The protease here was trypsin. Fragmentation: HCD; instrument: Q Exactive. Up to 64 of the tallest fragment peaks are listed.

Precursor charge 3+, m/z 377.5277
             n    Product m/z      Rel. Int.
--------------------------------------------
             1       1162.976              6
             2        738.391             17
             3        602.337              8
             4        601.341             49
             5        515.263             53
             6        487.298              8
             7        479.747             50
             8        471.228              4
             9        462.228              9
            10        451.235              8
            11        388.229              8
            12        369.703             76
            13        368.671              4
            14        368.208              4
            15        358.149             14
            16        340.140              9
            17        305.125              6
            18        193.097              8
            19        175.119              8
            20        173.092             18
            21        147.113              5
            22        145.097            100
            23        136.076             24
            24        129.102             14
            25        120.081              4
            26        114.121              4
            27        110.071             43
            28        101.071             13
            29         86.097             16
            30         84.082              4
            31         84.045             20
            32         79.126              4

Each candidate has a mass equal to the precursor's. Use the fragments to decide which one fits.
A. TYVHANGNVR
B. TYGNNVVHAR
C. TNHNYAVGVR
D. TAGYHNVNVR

D

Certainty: 99%
Fragment assignments:
ion	m/z
H immonium	110.071
Y immonium	136.076
a2+	145.097
b2+	173.092
y1+	175.119
int. GYH	358.149
y6++	369.703
y3+	388.229
y7++	451.235
y8-NH3++	471.228
y8++	479.747
y4+	487.298
y9++	515.263
y5+	601.341